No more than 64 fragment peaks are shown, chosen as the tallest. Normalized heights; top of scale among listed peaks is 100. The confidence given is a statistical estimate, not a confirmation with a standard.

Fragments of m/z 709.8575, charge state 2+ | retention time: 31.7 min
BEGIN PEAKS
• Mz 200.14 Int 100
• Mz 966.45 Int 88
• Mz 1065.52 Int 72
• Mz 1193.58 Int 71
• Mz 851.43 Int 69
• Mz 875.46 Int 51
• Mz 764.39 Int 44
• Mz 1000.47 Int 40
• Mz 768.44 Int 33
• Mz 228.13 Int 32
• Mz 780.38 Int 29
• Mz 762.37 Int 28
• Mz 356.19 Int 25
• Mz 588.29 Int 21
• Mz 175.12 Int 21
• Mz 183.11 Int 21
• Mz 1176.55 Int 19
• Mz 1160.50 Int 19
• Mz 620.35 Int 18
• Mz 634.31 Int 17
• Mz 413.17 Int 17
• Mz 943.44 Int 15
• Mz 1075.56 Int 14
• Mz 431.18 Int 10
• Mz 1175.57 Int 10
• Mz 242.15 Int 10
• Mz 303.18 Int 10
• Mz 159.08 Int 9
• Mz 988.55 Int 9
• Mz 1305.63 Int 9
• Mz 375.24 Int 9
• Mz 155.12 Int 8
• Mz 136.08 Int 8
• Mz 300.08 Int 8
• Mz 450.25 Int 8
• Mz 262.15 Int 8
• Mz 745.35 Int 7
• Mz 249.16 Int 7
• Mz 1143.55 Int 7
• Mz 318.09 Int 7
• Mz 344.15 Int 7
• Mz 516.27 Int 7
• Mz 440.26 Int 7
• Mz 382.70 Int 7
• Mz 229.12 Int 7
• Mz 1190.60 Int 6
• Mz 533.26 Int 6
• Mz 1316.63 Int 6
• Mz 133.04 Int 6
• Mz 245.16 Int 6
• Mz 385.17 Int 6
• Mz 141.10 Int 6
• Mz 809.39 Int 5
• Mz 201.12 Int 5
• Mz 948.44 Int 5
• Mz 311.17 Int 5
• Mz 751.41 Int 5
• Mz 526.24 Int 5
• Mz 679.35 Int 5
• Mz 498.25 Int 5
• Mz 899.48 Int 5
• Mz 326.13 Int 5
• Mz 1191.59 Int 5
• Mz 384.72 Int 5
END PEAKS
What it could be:
1) LN(+0.98)DSILQTTEQR (98%)
PTMs: deamidation on N2; Formula: C58H99N17O24; Intensity explained: 22%; Backbone bonds with an ion: 10 of 11; Species: Bos taurus; Precursor neutral mass: 1417.700 Da
Interpreted peaks: 175.12 is y1, 303.18 is y2, 533.26 is y4, 634.31 is y5, 762.37 is y6, 875.46 is y7, 988.55 is y8, 1075.56 is y9, 1190.60 is y10, 1305.63 is y11, 229.12 is b2, 344.15 is b3, 431.18 is b4, 745.35 is y6-NH3, 326.13 is b3-H2O, 413.17 is b4-H2O, 526.24 is b5-H2O, 201.12 is a2, 300.08 is int. N(+0.98)DS-H2O, 318.09 is int. N(+0.98)DS

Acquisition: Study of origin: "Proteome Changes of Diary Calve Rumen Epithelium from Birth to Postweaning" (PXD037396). Derived from Bos taurus. The sample: strain: Holstein; material: rumen epithelium. Cleavage enzyme: trypsin. The spectra come from Q Exactive HF, and fragmentation was by HCD.